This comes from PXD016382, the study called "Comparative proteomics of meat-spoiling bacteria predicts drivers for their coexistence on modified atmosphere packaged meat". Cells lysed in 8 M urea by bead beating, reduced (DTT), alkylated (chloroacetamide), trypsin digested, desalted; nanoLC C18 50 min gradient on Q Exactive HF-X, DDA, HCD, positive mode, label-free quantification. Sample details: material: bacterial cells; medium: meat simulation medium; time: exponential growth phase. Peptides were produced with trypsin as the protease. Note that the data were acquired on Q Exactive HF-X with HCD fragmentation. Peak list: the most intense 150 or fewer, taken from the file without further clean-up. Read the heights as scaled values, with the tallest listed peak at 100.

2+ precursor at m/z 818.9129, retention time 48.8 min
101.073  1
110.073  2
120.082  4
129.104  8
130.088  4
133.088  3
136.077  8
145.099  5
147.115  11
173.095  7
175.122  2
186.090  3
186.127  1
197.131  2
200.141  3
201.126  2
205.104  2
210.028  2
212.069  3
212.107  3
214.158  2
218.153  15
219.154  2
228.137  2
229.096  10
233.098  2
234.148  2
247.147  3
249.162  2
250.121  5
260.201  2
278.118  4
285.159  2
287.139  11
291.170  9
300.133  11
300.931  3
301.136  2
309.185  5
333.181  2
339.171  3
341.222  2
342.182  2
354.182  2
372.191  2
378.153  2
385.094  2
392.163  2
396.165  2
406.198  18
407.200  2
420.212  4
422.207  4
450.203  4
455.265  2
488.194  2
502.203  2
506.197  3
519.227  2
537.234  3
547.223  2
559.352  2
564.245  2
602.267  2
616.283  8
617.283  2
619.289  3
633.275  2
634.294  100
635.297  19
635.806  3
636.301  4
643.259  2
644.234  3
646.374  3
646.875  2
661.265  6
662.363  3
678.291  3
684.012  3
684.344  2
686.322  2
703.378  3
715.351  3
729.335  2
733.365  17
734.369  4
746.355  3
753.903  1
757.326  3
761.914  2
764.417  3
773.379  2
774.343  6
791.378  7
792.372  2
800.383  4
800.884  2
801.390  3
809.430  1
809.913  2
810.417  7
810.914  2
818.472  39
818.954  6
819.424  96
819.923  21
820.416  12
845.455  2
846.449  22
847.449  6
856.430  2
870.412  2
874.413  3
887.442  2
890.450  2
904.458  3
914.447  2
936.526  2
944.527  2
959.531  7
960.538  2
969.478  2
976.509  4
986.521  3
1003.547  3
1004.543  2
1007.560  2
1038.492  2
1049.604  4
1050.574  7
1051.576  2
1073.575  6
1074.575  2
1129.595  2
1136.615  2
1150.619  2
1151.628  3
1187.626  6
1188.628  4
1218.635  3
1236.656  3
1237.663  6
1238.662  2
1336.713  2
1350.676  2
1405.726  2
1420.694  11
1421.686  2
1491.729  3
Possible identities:
1) TANYNNILVPMDGSK - high
Modified residues: none | Monoisotopic mass: 1635.7927 Da | Bond coverage: 13 of 14 | Precursor neutral mass: 1635.811 Da | Order not fixed by the main ion series: T1-A2
Ions assigned: 147.115 (y1), 234.148 (y2), 291.170 (y3), 406.198 (y4), 537.234 (y5), 634.294 (y6), 733.365 (y7), 846.449 (y8), 959.531 (y9), 1073.575 (y10), 1187.626 (y11), 1350.676 (y12), 173.095 (b2), 287.139 (b3), 450.203 (b4), 564.245 (b5), 678.291 (b6), 791.378 (b7), 904.458 (b8), 1003.547 (b9), 129.104 (y1-H2O), 130.088 (y1-NH3), 519.227 (y5-H2O), 616.283 (y6-H2O), 715.351 (y7-H2O), 547.223 (b5-NH3), 661.265 (b6-NH3), 774.343 (b7-NH3), 887.442 (b8-NH3), 145.099 (a2), 422.207 (a4), 809.913 (parent-H2O++), 186.090 (AN internal), 197.131 (VP internal), 200.141 (NI-CO internal), 228.137 (NI internal), 229.096 (NN internal), 250.121 (NY-CO internal), 278.118 (NY internal), 341.222 (NIL internal), 342.182 (NNI internal), 392.163 (NYN internal), 455.265 (NNIL internal), 136.077 (immonium Y), 407.200 (y4 M+1), 617.283 (y6-H2O M+1), 635.297 (y6 M+1), 636.301 (y6 M+2), 734.369 (y7 M+1), 847.449 (y8 M+1), 960.538 (y9 M+1), 1004.543 (b9 M+1), 1074.575 (y10 M+1), 1188.628 (y11 M+1)